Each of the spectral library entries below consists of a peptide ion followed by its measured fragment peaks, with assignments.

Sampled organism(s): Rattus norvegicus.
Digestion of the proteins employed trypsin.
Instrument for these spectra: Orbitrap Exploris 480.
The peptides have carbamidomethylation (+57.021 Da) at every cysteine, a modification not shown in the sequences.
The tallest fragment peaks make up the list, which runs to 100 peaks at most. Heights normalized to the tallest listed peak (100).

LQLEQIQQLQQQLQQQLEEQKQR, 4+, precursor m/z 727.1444
120.081	42	?
128.107	10	?
129.066	14	?
129.102	30	?
131.118	11	?
133.043	7	?
136.076	25	?
143.082	5	?
143.118	5	?
146.092	7	?
147.113	15	?
155.082	4	?
173.129	21	?
175.119	11	y1
178.053	9	?
184.073	5	?
185.165	6	?
199.181	10	?
201.124	15	?
210.025	8	?
211.145	6	?
214.155	18	a2
226.118	6	?
226.322	100	?
226.338	40	?
227.175	6	?
229.118	5	?
230.113	9	?
233.165	5	?
242.150	53	b2
257.124	17	?
258.108	8	?
303.178	6	y2
325.187	14	?
329.182	13	?
355.234	14	b3
357.248	7	?
368.156	11	?
370.209	14	QIQ internal
371.193	10	QLE internal
431.273	6	y3
453.246	9	?
481.239	7	?
498.267	6	QIQQ internal
559.329	9	y4
584.809	5	y9-H2O++
612.333	15	b5
649.833	6	?
658.344	4	?
663.353	6	?
688.374	10	y5
713.028	5	?
718.867	5	?
725.421	15	b6
740.395	5	?
764.381	5	?
772.386	5	?
791.407	13	?
803.373	5	?
817.417	8	y6
822.416	6	?
826.387	6	?
841.446	7	?
859.364	5	?
868.452	4	?
896.797	8	?
904.486	9	?
922.572	19	?
930.501	12	y7
939.477	4	?
946.500	5	?
965.470	4	?
971.511	5	?
981.537	10	b8
1018.529	7	y16-NH3++
1040.520	9	?
1058.563	9	y8
1140.068	5	?
1156.680	5	?
1168.078	6	?
1176.582	7	?
1186.620	9	y9
1232.117	4	?
1241.677	7	?
1314.674	7	y10
1427.753	7	?
1427.761	8	y11
1450.816	9	?
1453.637	6	?
1537.807	7	y12-H2O
1555.804	12	?
1683.883	15	y13
1777.891	8	?
1787.986	4	?
1793.929	8	y14-H2O
1811.947	8	y14
1981.162	5	?
2118.112	6	?
2135.063	15	?
2222.091	21	?
ID confidence: confident